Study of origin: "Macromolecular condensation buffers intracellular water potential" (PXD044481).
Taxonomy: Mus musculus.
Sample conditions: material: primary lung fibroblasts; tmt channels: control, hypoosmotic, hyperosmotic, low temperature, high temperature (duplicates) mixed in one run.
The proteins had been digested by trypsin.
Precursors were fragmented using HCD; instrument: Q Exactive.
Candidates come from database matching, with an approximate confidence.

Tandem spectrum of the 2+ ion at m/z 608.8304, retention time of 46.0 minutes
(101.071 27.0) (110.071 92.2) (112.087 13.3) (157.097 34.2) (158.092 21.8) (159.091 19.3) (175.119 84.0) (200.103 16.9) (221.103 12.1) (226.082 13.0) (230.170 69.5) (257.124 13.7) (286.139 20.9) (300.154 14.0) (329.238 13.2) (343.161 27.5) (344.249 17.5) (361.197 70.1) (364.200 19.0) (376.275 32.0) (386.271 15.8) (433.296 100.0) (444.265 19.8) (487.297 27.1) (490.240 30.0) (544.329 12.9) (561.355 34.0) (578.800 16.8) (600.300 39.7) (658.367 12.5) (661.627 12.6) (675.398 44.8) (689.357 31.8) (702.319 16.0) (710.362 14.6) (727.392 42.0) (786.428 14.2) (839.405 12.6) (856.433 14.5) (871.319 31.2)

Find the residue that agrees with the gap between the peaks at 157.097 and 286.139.
Peak-to-peak difference 129.042; matches glutamate (E), residue mass 129.043.

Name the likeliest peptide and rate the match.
{"GVEGAQNQGK(+229.16)": 0.90}

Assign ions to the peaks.
- 101.07: immonium Q
- 157.10: b2
- 230.17: cleaved tag
- 257.12: int(GAQ)
- 286.14: b3
- 343.16: b4
- 376.28: y1
- 433.30: y2
- 544.33: y3-NH3
- 561.36: y3
- 658.37: y4-NH3
- 675.40: y4
- 786.43: y5-NH3

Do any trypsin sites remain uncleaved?
None.

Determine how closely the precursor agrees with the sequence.
With a calculated m/z of 608.8278, the error comes to +4.3 ppm.